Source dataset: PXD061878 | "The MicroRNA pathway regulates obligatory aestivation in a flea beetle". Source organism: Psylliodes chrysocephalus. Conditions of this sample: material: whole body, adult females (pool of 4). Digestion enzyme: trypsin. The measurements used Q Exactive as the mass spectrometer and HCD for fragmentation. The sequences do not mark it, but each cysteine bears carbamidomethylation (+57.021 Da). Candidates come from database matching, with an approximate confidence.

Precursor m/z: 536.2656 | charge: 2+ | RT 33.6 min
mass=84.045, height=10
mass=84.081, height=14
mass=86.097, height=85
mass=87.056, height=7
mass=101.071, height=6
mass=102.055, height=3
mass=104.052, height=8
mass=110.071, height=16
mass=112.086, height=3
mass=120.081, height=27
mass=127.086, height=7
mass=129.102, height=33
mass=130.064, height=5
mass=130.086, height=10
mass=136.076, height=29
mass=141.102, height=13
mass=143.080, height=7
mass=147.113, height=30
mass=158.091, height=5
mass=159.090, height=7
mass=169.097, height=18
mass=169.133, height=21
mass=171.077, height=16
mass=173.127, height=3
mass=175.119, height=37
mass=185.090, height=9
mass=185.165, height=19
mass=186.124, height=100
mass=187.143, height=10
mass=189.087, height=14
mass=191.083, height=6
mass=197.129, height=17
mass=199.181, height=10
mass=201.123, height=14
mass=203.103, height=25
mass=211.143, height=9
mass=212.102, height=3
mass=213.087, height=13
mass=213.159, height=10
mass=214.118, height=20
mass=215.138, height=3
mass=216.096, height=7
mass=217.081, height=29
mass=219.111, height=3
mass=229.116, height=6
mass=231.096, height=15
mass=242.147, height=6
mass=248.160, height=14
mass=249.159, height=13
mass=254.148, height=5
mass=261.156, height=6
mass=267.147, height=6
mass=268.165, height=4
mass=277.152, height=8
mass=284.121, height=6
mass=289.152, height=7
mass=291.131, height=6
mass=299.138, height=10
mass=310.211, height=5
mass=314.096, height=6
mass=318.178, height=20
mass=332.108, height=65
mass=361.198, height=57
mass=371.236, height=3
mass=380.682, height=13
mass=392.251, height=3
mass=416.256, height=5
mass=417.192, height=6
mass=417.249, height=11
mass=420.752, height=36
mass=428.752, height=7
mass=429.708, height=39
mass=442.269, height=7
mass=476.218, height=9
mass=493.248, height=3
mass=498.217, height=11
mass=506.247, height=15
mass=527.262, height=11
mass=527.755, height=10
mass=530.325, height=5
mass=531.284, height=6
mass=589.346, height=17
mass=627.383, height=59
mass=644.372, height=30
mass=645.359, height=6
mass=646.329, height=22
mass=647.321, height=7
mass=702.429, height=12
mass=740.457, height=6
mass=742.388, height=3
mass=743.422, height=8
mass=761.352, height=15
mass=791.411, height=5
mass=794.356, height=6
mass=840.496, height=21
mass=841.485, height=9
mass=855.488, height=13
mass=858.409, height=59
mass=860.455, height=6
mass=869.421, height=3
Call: NVPDAVDWR (confidence 99%)
Formula: C47H70N14O15 | Precursor error: +2.0 ppm | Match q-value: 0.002 | Protein match: Uncharacterized protein (PSYICH_LOCUS2108, A0A9P0G7K0) | Position in protein: 112-120 | Organism: Psylliodes chrysocephalus | Observed mass: 1070.517 Da | Order taken from the database: N1-V2, A5-D7
Peak annotations: a1 = 87.06, imm(R-NH3) = 112.09, y1-NH3 = 158.09, imm(W) = 159.09, y1 = 175.12, a2 = 186.12, b2 = 214.12, y2 = 361.20, y7^2+ = 429.71, int. PDAVD = 498.22, parent-H2O^2+ = 527.26, parent-NH3^2+ = 527.76, y5 = 646.33, y6 = 761.35, y7 = 858.41